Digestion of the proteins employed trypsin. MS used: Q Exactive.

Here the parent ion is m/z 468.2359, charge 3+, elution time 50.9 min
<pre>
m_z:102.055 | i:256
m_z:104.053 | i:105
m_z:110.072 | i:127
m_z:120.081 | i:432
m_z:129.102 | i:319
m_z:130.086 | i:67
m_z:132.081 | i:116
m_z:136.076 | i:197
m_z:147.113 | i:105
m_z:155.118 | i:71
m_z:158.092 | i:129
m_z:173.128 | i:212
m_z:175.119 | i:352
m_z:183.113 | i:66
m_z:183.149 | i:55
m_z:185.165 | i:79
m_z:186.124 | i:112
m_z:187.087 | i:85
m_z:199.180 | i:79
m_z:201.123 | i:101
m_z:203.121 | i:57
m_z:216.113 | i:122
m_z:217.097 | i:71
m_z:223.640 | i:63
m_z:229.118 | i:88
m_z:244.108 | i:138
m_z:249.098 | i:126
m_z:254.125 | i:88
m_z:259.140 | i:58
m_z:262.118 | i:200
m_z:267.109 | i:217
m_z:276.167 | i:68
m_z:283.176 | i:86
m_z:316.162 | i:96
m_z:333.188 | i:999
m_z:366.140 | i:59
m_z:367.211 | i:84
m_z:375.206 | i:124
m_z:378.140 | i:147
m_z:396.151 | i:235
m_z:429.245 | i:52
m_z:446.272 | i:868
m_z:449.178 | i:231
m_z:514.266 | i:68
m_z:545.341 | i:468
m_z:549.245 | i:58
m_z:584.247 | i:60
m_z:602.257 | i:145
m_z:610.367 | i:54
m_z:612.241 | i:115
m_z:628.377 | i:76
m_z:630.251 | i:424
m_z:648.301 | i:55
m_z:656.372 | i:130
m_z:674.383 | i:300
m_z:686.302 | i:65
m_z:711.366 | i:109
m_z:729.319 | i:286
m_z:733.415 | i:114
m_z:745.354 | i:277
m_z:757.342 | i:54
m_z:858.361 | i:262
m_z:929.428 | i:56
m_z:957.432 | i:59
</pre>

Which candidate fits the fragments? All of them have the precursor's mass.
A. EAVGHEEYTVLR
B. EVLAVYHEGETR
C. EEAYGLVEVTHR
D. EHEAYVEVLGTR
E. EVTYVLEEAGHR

D; EHEAYVEVLGTR. The b and y ions that match come to 1 for A, 3 for B, 1 for C, 13 for D and 2 for E.

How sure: 0.99
Matched peaks: y3 = 333.188; y4 = 446.272; y5 = 545.341; b5 = 630.251; y1 = 175.119; y6 = 674.383; b6 = 729.319; b7 = 858.361; a1 = 102.055; b3 = 396.151; b4-H2O = 449.178; b2 = 267.109; imm. Y = 136.076; b3-H2O = 378.140; a5 = 602.257; y6-H2O = 656.372; y1-NH3 = 158.092; imm. H = 110.072; b2-H2O = 249.098; b5-H2O = 612.241; int(VE-CO) = 201.123; y3-NH3 = 316.162; int(VE) = 229.118; y2 = 276.167; y4++ = 223.640; b8 = 957.432; y2-NH3 = 259.140; y4-NH3 = 429.245